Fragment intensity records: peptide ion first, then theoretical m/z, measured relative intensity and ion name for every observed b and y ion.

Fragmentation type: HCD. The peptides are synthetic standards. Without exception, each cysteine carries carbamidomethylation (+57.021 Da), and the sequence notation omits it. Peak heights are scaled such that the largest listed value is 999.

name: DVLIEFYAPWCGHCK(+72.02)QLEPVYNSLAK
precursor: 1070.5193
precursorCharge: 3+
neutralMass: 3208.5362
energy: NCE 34
mz: [147.113, 215.103, 328.187, 532.309, 695.372, 891.493, 1020.536]
RelativeIntensity: [315, 863, 999, 364, 192, 719, 213]
ion: ["y1+", "b2+", "b3+", "y5+", "y6+", "y8+", "y9+"]

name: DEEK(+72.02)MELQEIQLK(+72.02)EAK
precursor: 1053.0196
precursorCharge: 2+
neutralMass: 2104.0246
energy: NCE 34
mz: [147.113, 218.150, 245.077, 347.193, 374.119, 547.309, 574.235, 660.393, 705.276, 788.451, 834.319, 901.535, 947.403, 1030.578, 1075.461, 1158.636, 1204.504, 1271.721, 1400.763, 1531.804]
RelativeIntensity: [234, 403, 550, 357, 444, 999, 617, 684, 122, 446, 127, 405, 45, 401, 30, 311, 50, 293, 267, 203]
ion: ["y1+", "y2+", "b2+", "y3+", "b3+", "y4+", "b4+", "y5+", "b5+", "y6+", "b6+", "y7+", "b7+", "y8+", "b8+", "y9+", "b9+", "y10+", "y11+", "y12+"]

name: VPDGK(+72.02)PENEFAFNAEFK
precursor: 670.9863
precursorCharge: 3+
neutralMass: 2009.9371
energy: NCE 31
mz: [147.113, 197.128, 294.181, 312.155, 333.676, 398.198, 423.224, 455.219, 487.243, 494.261, 519.741, 569.293, 593.275, 608.304, 666.346, 702.328, 721.833, 755.372, 795.388, 826.409, 909.431, 973.478, 1038.474, 1102.520, 1216.563, 1256.579]
RelativeIntensity: [999, 281, 562, 177, 34, 99, 182, 250, 174, 352, 366, 832, 70, 455, 213, 63, 105, 768, 355, 576, 187, 517, 584, 30, 25, 61]
ion: ["y1+", "b2+", "y2+", "b3+", "b6++", "b7++", "y3+", "b8++", "y8++", "y4+", "b9++", "b5+", "b10++", "y5+", "b6+", "b12++", "y12++", "y6+", "b7+", "y7+", "b8+", "y8+", "b9+", "y9+", "y10+", "b11+"]

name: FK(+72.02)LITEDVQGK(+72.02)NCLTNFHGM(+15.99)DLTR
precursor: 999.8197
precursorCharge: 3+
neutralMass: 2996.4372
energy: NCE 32
mz: [175.119, 276.167, 348.192, 389.251, 461.276, 504.278, 553.756, 574.360, 604.280, 651.313, 708.334, 759.396, 804.450, 839.411, 845.393, 919.477, 926.427, 992.462, 1018.546, 1106.505, 1162.026, 1207.552, 1269.092, 1320.636]
RelativeIntensity: [173, 80, 999, 56, 831, 46, 55, 117, 28, 64, 242, 67, 114, 48, 103, 24, 31, 70, 37, 65, 31, 53, 124, 32]
ion: ["y1+", "y2+", "b2+", "y3+", "b3+", "y4+", "y9++", "b4+", "y10++", "y5+", "y6+", "b12++", "b6+", "b13++", "y7+", "b7+", "y15++", "y8+", "b8+", "y9+", "y19++", "y10+", "y21++", "y11+"]

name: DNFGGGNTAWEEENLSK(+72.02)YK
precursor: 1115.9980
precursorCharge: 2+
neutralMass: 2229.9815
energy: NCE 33
mz: [147.113, 230.077, 310.176, 377.146, 491.188, 510.292, 597.324, 710.408, 824.451, 953.494, 1082.536, 1211.579, 1397.658, 1468.695, 1569.743]
RelativeIntensity: [233, 656, 466, 134, 126, 492, 916, 396, 389, 269, 455, 858, 999, 316, 254]
ion: ["y1+", "b2+", "y2+", "b3+", "b5+", "y3+", "y4+", "y5+", "y6+", "y7+", "y8+", "y9+", "y10+", "y11+", "y12+"]